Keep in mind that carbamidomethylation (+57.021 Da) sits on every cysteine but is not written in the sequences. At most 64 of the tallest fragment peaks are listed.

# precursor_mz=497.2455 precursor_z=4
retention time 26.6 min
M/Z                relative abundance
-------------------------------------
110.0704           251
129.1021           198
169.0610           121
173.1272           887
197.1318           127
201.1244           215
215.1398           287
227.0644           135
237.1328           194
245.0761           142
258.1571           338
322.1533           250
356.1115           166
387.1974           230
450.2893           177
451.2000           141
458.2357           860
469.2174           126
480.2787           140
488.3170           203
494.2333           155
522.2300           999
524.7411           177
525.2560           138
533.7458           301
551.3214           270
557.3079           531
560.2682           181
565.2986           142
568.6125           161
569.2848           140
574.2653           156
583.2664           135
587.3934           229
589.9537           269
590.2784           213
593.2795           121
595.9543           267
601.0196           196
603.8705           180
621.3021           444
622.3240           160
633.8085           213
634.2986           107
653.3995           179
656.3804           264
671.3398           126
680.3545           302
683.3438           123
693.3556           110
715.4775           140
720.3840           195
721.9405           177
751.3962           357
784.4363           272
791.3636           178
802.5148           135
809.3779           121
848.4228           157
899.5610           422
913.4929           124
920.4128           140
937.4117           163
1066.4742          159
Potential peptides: {"SLEDEAKVHEQVVAEM[Oxidation]R": "99%"}
Formula: C82H136N24O31S; Theoretical neutral mass: 1984.9524 Da; Error: +0.2 ppm; Share of listed intensity explained: 45%; Residues whose order the peaks leave open: S1-L2, E3-A6, K7-E10, M16-R17
Interpreted peaks: {"y4": 522.23, "a2": 173.13, "y4-64": 458.24, "y5-64": 557.31, "y5": 621.30, "y2-64": 258.16, "y7-64": 784.44, "y15(3+)": 595.95, "imm(H)": 110.07, "y2": 322.15, "y3-64": 387.20, "b2": 201.12, "b11(2+)": 633.81, "y6": 720.38, "y7": 848.42, "VHEQ internal": 494.23, "y3": 451.20, "y11(2+)": 671.34, "b12(2+)": 683.34}

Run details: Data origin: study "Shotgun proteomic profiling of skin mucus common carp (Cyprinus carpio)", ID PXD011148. Sample from Cyprinus carpio. Sample conditions: material: skin mucus; treatment: Ichthyophthirius multifiliis exposure by cohabitation; time: 9 days post-exposure; group: exposed 9 days. The digesting enzyme was trypsin. The instrument was TripleTOF 5600.